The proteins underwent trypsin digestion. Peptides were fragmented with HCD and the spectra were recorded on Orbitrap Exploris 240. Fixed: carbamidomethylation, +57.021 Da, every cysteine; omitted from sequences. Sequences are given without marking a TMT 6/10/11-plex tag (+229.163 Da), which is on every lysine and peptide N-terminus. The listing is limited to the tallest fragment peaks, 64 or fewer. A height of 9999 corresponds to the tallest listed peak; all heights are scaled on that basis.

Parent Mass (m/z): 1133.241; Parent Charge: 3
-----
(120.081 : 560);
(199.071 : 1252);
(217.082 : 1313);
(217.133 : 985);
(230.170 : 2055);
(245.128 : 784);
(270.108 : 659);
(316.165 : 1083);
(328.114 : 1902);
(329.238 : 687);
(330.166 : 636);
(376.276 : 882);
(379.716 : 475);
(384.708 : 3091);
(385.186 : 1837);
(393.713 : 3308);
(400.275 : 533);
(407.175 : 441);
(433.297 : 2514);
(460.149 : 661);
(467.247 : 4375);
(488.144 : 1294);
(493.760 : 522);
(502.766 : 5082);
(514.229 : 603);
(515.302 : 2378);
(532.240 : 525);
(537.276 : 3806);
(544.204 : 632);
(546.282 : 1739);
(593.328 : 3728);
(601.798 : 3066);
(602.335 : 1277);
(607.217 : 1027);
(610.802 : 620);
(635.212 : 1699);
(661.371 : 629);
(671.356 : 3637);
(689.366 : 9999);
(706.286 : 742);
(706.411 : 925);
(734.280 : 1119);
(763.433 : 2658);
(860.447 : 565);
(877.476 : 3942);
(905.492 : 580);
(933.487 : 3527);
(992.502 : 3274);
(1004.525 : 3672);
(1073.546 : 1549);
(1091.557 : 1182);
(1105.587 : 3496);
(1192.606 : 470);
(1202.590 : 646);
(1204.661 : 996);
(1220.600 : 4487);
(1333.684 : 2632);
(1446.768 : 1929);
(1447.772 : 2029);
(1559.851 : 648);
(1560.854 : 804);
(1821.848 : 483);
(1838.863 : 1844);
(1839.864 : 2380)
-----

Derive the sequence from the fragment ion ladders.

The precursor is at m/z 1133.241, its charge is 3+, and its neutral mass is 3396.701 Da.

y series | from C-terminus | start H2O + H+ (19.018):
y1 376.276: +357.258 = K(+229.16)
y2 433.297: +57.021 = G
y3 593.328: +160.031 = C(+57.02)
y4 706.411: +113.083 = L/I
y5 763.433: +57.022 = G
y6 877.476: +114.043 = N
y7 992.502: +115.026 = D
y8 1105.587: +113.085 = L/I
y9 1204.661: +99.074 = V
y 1838.863: +634.202 = an unread stretch
MH+ minus the last y ion: 1558.85 = an unread stretch

Stepping through the b ions from the N-terminus, beginning from a proton (1.007):
b1 329.238: +328.231 = V with the terminal +229.16
b2 400.275: +71.037 = A
b3 515.302: +115.027 = D
b4 602.335: +87.033 = S
b5 689.366: +87.031 = S
b7 933.487: +244.121 = maybe F + P, or L/I + M; order not shown
b8 1004.525: +71.038 = A
b9 1091.557: +87.032 = S
b10 1220.600: +129.043 = E
b11 1333.684: +113.084 = L/I
b12 1446.768: +113.084 = L/I
b13 1559.851: +113.083 = L/I

These steps get as far as VADSS[244.121]ASELLL[634.202]VLDNGLCGK, leaving the gaps open. Any L could be I.

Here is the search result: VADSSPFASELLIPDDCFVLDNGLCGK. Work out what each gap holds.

244.121: PF, 244.121 by calculation
634.202: PDDC[Carbamidomethyl]F, 634.206 by calculation
Its calculated mass is 3396.699 Da, and the precursor gives 3396.701.

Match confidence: 99%
Peaks accounted for: 376.276 (y1+); 433.297 (y2+); 593.328 (y3+); 706.411 (y4+); 763.433 (y5+); 877.476 (y6+); 992.502 (y7+); 1105.587 (y8+); 1204.661 (y9+); 1838.863 (y14+); 329.238 (b1+); 400.275 (b2+); 515.302 (b3+); 602.335 (b4+); 689.366 (b5+); 933.487 (b7+); 1004.525 (b8+); 1091.557 (b9+); 1220.600 (b10+); 1333.684 (b11+); 1446.768 (b12+); 1559.851 (b13+); 860.447 (y6-NH3+); 1821.848 (y14-NH3+); 671.356 (b5-H2O+); 1073.546 (b9-H2O+); 1202.590 (b10-H2O+); 661.371 (a5+); 905.492 (a7+); 1192.606 (a10+); 199.071 (int(SE-H2O)); 217.082 (int(SE)); 217.133 (int(PF-CO)); 245.128 (int(PF)); 316.165 (int(PFA)); 328.114 (int(PDD)); 330.166 (int(SEL)); 407.175 (int(CFV)); 488.144 (int(PDDC)); 532.240 (int(PFASE)); 635.212 (int(PDDCF)); 734.280 (int(PDDCFV)); 120.081 (immonium F); 230.170 (whole tag); 1447.772 (b12+ iso1); 1560.854 (b13+ iso1); 1839.864 (y14+ iso1)